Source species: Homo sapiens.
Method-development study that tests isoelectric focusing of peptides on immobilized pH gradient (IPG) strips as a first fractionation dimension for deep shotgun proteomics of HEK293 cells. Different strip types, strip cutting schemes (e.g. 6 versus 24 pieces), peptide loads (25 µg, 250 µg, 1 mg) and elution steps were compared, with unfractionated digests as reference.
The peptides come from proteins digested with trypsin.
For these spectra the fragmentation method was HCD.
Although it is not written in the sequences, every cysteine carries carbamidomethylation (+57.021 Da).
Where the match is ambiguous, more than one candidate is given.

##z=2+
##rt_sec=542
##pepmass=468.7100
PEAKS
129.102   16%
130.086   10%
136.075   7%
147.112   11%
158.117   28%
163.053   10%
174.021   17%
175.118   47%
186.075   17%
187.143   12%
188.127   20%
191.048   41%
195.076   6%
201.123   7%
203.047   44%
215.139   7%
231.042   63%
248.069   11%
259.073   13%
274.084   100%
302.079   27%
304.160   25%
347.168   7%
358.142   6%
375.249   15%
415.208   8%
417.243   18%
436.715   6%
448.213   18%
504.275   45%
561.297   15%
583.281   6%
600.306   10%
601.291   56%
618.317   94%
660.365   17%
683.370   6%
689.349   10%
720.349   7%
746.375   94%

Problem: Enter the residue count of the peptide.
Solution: Residues: 8.

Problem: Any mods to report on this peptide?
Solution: Yes, record carbamylation on the N-terminus and oxidation on M1.

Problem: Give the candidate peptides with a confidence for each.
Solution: (carb)-M(ox)GANSLER 0.99

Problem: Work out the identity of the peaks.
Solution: [(175.118, "y1"), (304.160, "y2"), (417.243, "y3"), (504.275, "y4"), (618.317, "y5"), (689.349, "y6"), (746.375, "y7"), (191.048, "b1"), (248.069, "b2"), (600.306, "y5-H2O"), (601.291, "y5-NH3"), (163.053, "a1"), (436.715, "parent-CH4SO^2"), (201.123, "int SL")]

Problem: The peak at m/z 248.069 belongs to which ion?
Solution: The peak at m/z 248.069 is b2: the first 2 residues (MG), charge 1+.

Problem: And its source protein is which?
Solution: Heterogeneous nuclear ribonucleoprotein M (HNRNPM, P52272), residues 571 to 578.

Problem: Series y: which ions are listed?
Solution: y1, y2, y3, y4, y5, y6 and y7.